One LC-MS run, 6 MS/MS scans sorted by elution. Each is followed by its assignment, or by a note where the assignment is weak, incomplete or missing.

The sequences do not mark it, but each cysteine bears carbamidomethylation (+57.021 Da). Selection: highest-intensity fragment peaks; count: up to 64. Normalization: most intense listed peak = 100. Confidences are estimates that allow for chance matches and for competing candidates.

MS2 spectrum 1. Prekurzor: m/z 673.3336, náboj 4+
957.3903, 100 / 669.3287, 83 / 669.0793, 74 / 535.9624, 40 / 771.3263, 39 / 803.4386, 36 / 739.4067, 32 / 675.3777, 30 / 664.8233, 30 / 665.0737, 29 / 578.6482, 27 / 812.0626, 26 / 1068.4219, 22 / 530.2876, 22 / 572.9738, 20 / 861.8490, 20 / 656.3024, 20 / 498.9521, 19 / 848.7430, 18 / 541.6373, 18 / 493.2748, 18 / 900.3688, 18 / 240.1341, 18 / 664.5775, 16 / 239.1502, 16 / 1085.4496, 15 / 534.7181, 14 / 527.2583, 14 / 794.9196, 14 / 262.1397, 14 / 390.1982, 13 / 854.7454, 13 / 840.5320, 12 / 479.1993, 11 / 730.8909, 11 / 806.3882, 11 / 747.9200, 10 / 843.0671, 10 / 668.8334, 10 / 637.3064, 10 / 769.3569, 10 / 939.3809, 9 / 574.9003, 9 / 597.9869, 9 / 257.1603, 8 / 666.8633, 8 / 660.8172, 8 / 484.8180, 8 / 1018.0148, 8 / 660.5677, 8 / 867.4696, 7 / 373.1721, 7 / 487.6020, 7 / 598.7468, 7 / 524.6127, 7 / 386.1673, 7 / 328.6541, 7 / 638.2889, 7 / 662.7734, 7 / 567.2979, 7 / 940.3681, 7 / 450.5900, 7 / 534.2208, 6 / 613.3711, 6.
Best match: KQKVEKVKHEDQQQGEDEHQDK
Confidence: firm
Protein's organism: Homo sapiens
Peak assignments:
b(2)-H2O 239.1502
b(2)-NH3 240.1341
b(2) 257.1603
y(2) 262.1397
y(5) 2+ 328.6541
y(3)-NH3 373.1721
y(6) 2+ 386.1673
y(3) 390.1982
b(11) 3+ 450.5900
y(8) 2+ 479.1993
b(8) 2+ 484.8180
b(12) 3+ 493.2748
y(4) 527.2583
y(9)-H2O 2+ 534.2208
y(9)-NH3 2+ 534.7181
b(13) 3+ 535.9624
y(14) 3+ 574.9003
b(14) 3+ 578.6482
y(10)-NH3 2+ 598.7468
b(5) 613.3711
y(5)-H2O 638.2889
y(5) 656.3024
y(11)-NH3 2+ 662.7734
b(11)-NH3 2+ 666.8633
p-H2O 4+ 668.8334
p-NH3 4+ 669.0793
p-NH3 4+ iso1 669.3287
b(11) 2+ 675.3777
b(12)-NH3 2+ 730.8909
b(12) 2+ 739.4067
y(19) 3+ 769.3569
y(6) 771.3263
b(13)-NH3 2+ 794.9196
b(13) 2+ 803.4386
y(20) 3+ 812.0626
b(7) 840.5320
b(21) 3+ 848.7430
y(21) 3+ 854.7454
y(14) 2+ 861.8490
b(14) 2+ 867.4696
y(7) 900.3688
y(8)-H2O 939.3809
y(8)-NH3 940.3681
y(8) 957.3903
b(17) 2+ 1018.0148
y(9)-NH3 1068.4219
y(9) 1085.4496

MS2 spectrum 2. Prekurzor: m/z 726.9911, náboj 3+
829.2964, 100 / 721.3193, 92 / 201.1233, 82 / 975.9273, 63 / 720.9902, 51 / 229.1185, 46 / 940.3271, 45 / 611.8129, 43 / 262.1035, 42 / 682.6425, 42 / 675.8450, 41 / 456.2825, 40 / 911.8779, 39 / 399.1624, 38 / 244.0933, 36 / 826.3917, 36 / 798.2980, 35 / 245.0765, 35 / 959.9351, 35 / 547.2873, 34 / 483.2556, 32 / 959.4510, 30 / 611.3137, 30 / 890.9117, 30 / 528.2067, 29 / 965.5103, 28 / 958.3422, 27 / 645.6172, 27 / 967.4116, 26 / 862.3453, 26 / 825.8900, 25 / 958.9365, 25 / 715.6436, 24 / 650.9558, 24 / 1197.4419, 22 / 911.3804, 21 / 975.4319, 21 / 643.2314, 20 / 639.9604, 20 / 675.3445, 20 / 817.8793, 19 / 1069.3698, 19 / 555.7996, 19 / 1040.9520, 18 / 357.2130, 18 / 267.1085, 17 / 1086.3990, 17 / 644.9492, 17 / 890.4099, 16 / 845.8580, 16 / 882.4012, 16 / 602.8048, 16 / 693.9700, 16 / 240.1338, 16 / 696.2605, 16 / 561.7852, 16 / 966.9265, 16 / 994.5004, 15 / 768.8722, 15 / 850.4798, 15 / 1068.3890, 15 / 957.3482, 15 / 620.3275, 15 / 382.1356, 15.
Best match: VEKVKHEDQQQ[Deamidated]GEDEHQD
Confidence: fair
Other possibilities: VEKVKHEDQQ[Deamidated]QGEDEHQD, speculative
Positional isomers that this scan does not fully resolve.
Protein's organism: Homo sapiens
Peak assignments, taking the likeliest candidate:
a(2) 201.1233
b(2) 229.1185
y(2)-H2O 244.0933
y(2)-NH3 245.0765
y(2) 262.1035
internal HE 267.1085
b(3) 357.2130
y(3)-NH3 382.1356
y(3) 399.1624
b(4) 456.2825
b(8) 2+ 483.2556
y(4) 528.2067
b(9) 2+ 547.2873
b(10)-NH3 2+ 602.8048
b(10) 2+ 611.3137
b(10) 2+ iso1 611.8129
y(5) 643.2314
y(16) 3+ 650.9558
b(11) 2+ 675.8450
y(17) 3+ 693.9700
p-H2O 3+ 720.9902
p-NH3 3+ 721.3193
b(13) 2+ 768.8722
y(13) 2+ 798.2980
b(14)-NH3 2+ 817.8793
b(14) 2+ 826.3917
y(7) 829.2964
b(7) 850.4798
y(14) 2+ 862.3453
b(15)-NH3 2+ 882.4012
b(15) 2+ 890.9117
y(15) 2+ 911.8779
y(8)-H2O 940.3271
y(8) 958.3422
b(8) 965.5103
y(16)-H2O 2+ 966.9265
y(16)-NH3 2+ 967.4116
y(16) 2+ 975.9273
y(9)-H2O 1068.3890
y(9)-NH3 1069.3698
y(9) 1086.3990
y(10)-NH3 1197.4419

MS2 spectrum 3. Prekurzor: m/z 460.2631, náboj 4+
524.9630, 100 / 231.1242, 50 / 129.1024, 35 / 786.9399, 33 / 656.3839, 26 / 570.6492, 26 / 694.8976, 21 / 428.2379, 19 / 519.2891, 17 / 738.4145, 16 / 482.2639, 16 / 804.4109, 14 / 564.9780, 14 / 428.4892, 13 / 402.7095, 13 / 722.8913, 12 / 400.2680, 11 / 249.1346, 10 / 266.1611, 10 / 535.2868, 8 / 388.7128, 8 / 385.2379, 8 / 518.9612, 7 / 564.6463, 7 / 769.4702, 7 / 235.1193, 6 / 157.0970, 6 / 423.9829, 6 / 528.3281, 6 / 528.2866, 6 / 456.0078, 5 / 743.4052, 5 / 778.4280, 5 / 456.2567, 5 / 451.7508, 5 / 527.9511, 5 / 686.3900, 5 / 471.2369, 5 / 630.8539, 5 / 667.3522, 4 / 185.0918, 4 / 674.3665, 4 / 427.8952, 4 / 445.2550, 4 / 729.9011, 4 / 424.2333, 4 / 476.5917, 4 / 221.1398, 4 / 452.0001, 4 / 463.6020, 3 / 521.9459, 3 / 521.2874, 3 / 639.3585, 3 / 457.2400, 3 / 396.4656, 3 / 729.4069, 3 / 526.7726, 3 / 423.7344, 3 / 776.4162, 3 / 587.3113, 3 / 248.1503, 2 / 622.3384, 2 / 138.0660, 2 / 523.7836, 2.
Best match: KHPSPRTQHIQQPRK
Confidence: firm
Protein's organism: Homo sapiens
Peak assignments:
y(1)-H2O 129.1024
internal PS-CO 157.0970
internal PS 185.0918
internal HP 235.1193
b(2)-H2O 248.1503
b(2)-NH3 249.1346
b(2) 266.1611
y(6) 2+ 385.2379
y(3) 400.2680
y(14) 4+ 428.2379
y(14) 4+ iso1 428.4892
y(7)-NH3 2+ 445.2550
p-NH3 4+ 456.0078
p-NH3 4+ iso1 456.2567
y(11) 3+ 463.6020
y(13) 3+ 524.9630
b(9)-NH3 2+ 526.7726
y(4) 528.3281
b(9) 2+ 535.2868
b(14) 3+ 564.6463
b(14) 3+ iso1 564.9780
y(14) 3+ 570.6492
y(5)-NH3 639.3585
y(5) 656.3839
internal PSPRTQ 667.3522
y(11)-NH3 2+ 686.3900
y(11) 2+ 694.8976
y(12)-H2O 2+ 729.4069
y(12)-NH3 2+ 729.9011
y(12) 2+ 738.4145
y(6) 769.4702
y(13)-NH3 2+ 778.4280
y(13) 2+ 786.9399

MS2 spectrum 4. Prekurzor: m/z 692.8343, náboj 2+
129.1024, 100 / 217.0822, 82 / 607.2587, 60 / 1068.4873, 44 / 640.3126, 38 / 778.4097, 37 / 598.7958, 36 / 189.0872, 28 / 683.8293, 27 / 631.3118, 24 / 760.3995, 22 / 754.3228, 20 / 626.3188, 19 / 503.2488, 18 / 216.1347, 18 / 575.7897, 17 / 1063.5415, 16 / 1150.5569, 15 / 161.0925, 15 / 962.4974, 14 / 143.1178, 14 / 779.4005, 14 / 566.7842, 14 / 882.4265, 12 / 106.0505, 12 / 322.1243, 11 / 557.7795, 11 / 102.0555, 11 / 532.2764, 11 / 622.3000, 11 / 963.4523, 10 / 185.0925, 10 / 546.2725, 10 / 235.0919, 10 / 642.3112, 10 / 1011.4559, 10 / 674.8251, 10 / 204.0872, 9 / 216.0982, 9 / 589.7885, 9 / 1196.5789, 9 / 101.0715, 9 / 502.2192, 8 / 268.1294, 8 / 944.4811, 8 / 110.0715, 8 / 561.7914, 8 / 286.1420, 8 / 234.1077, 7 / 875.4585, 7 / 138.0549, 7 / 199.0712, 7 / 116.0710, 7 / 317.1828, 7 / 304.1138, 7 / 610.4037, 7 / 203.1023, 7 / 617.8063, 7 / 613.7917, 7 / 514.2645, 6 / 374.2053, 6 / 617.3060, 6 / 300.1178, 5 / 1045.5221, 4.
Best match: TSKGEKFPSTSES
Confidence: firm
Protein's organism: Homo sapiens
Peak assignments:
imm(E) 102.0555
y(1) 106.0505
a(2) 161.0925
internal PS 185.0925
b(2) 189.0872
internal SK 216.1347
y(2)-H2O 217.0822
y(2) 235.0919
internal PST-H2O 268.1294
internal PST 286.1420
y(3)-H2O 304.1138
b(3) 317.1828
y(3) 322.1243
b(4) 374.2053
b(5) 503.2488
b(10) 2+ 532.2764
b(11)-H2O 2+ 566.7842
b(11) 2+ 575.7897
y(11)-H2O 2+ 589.7885
y(11) 2+ 598.7958
y(6) 607.2587
b(12)-H2O 2+ 631.3118
b(12) 2+ 640.3126
y(12) 2+ 642.3112
p-H2O 2+ 683.8293
y(7) 754.3228
b(7)-H2O 760.3995
b(7) 778.4097
b(8) 875.4585
y(8) 882.4265
b(9)-H2O 944.4811
b(9) 962.4974
y(9) 1011.4559
b(10)-H2O 1045.5221
b(10) 1063.5415
y(10) 1068.4873
y(11) 1196.5789

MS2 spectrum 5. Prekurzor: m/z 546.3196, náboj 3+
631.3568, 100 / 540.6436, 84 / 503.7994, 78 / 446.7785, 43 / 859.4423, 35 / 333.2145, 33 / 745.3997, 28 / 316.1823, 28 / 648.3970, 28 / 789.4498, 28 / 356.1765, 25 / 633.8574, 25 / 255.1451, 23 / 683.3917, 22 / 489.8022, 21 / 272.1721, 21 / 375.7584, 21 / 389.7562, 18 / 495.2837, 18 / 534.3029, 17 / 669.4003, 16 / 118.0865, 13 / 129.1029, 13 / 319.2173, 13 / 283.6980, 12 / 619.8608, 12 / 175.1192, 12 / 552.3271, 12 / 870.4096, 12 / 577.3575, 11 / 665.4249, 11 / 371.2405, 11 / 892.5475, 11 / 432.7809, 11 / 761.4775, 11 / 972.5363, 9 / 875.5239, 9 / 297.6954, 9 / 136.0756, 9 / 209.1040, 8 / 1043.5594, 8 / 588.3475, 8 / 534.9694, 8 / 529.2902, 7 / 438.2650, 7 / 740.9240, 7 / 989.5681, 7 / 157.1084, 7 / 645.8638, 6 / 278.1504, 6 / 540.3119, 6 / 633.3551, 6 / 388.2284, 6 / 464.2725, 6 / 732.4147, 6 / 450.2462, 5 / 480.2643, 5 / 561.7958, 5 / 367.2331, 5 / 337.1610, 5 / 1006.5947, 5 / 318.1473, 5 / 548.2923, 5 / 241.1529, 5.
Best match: RRPAIAINNPYVPR
Confidence: firm
Protein's organism: Homo sapiens
Peak assignments:
imm(Y) 136.0756
b(2) 2+ 157.1084
y(1) 175.1192
b(4) 2+ 241.1529
y(2)-NH3 255.1451
y(2) 272.1721
b(5) 2+ 297.6954
y(5) 2+ 316.1823
b(6) 2+ 333.2145
y(3) 371.2405
b(7) 2+ 389.7562
b(8)-NH3 2+ 438.2650
b(8) 2+ 446.7785
b(4)-NH3 464.2725
b(9)-NH3 2+ 495.2837
b(9) 2+ 503.7994
y(4) 534.3029
p-H2O 3+ 540.3119
p-NH3 3+ 540.6436
b(10) 2+ 552.3271
b(5)-NH3 577.3575
y(5) 631.3568
b(11) 2+ 633.8574
b(6)-NH3 648.3970
b(6) 665.4249
b(12) 2+ 683.3917
y(13)-NH3 2+ 732.4147
y(13) 2+ 740.9240
y(6) 745.3997
b(7)-NH3 761.4775
y(7) 859.4423
b(8)-NH3 875.5239
b(8) 892.5475
y(8) 972.5363
b(9)-NH3 989.5681
b(9) 1006.5947
y(9) 1043.5594

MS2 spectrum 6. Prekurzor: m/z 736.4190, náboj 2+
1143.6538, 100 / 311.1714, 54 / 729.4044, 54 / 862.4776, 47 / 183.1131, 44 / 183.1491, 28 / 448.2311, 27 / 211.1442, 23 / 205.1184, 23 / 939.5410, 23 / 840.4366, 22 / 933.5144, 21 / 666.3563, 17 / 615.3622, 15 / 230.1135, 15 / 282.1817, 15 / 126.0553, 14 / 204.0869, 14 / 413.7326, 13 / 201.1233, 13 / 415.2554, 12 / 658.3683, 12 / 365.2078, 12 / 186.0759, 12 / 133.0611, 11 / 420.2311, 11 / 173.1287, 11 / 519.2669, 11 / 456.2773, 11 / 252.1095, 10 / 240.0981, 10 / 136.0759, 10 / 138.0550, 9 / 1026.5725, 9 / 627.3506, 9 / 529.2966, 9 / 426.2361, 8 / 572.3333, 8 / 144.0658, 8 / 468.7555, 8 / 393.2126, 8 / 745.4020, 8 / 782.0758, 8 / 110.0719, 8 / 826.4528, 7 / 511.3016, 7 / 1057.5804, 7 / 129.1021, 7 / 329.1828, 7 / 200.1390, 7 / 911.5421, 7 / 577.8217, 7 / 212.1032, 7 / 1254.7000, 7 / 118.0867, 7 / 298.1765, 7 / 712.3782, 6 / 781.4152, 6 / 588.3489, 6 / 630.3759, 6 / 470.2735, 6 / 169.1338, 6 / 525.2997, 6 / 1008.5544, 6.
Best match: VTQPLAPVHNPISV
Confidence: firm
Protein's organism: Homo sapiens
Peak assignments:
imm(H) 110.0719
y(1) 118.0867
a(2) 173.1287
b(2)-H2O 183.1131
internal PL-CO 183.1491
b(2) 201.1233
y(2) 205.1184
internal PL 211.1442
internal NP 212.1032
internal TQ 230.1135
internal HN 252.1095
internal PLA 282.1817
internal PIS 298.1765
b(3)-H2O 311.1714
b(3) 329.1828
y(4) 415.2554
b(4) 426.2361
internal PVHN 448.2311
y(5) 529.2966
y(11) 2+ 572.3333
b(11) 2+ 577.8217
internal PLAPVH 615.3622
y(12)-H2O 2+ 627.3506
internal PVHNPI 658.3683
y(6) 666.3563
y(8) 862.4776
y(9) 933.5144
b(10) 1057.5804
y(11) 1143.6538
y(12)-NH3 1254.7000

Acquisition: Source species: Homo sapiens. The study asks whether peptides from dietary cow's milk proteins pass into human breast milk. Breast milk from mothers drinking a cup of bovine milk daily was compared, in blinded assays, with milk from mothers on a strict dairy-free diet, using LC-MS/MS peptide identification alongside Western blot and ELISA. Conditions of this sample: material: breast milk. Fragmentation was carried out by HCD.